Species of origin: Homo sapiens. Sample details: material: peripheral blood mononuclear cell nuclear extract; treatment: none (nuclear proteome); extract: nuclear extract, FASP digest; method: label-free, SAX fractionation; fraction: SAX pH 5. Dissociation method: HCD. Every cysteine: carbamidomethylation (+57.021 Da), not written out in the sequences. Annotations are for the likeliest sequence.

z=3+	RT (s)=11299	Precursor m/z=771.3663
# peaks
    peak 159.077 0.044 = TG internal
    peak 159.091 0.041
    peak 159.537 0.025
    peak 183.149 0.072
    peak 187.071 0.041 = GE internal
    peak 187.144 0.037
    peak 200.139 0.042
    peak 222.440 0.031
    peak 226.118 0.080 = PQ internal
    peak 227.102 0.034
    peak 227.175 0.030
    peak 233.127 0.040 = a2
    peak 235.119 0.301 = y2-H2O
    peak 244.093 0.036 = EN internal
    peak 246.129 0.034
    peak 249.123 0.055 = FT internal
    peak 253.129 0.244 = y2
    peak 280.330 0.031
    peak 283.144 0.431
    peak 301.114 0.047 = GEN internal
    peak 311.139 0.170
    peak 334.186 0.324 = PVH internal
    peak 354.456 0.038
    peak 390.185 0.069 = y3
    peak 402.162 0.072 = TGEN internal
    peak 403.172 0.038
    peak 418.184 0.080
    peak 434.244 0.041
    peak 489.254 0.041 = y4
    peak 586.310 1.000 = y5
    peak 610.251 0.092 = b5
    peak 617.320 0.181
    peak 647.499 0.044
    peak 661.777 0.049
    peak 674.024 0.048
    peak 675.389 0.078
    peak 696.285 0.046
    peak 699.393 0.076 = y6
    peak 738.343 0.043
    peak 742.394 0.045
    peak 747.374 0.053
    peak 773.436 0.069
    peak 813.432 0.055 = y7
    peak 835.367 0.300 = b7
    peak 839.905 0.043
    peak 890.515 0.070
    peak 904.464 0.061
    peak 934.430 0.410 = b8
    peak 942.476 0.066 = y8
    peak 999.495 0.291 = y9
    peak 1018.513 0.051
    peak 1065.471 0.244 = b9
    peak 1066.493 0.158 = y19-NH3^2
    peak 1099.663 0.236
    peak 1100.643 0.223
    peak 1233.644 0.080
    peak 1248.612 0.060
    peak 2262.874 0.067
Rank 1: YPFDSPQVMFTGENIPVHPH
Probability correct: 0.98
PTMs: none; Formula: C107H150N26O30S; Precursor mass error: +1.7 ppm; Bond coverage: 12 of 19; Observed mass: 2311.077 Da